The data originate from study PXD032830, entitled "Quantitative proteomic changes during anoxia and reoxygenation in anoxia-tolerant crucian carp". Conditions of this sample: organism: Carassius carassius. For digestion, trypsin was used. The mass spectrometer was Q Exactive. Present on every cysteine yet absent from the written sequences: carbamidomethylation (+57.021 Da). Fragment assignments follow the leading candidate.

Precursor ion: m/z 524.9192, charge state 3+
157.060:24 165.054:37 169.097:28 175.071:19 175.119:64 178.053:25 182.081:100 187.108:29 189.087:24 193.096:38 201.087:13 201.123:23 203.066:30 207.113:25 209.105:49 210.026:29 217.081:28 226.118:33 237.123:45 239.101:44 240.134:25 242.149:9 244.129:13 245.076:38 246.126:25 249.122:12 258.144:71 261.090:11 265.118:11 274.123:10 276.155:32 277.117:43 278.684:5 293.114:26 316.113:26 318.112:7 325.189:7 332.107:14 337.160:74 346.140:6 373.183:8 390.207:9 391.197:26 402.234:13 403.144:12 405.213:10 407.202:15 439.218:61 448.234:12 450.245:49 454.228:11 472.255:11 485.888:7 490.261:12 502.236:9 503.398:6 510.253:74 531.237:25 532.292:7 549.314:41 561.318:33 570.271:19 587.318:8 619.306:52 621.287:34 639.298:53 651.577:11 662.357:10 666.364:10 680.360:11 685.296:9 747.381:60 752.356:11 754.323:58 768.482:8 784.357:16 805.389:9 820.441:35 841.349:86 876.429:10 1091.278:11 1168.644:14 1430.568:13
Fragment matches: y2 (276.155) | y3 (439.218) | y4 (510.253) | y5 (639.298) | y6 (754.323) | y7 (841.349) | b4 (490.261) | b5 (619.306) | y2-H2O (258.144) | y5-H2O (621.287) | b3-H2O (325.189) | b4-H2O (472.255) | b4-NH3²⁺ (237.123) | a2 (187.108) | internal-DEA (316.113) | internal-SDE (332.107) | internal-DKF (391.197) | internal-SDEA (403.144) | internal-KFE (405.213)
First choice: VDKFEISDEAYEK - 99%
Modifications: none
Calculated monoisotopic mass: 1571.7355 Da
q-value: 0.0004
Precursor neutral mass: 1571.736 Da
Residues whose order the peaks leave open: V1-F4, E12-K13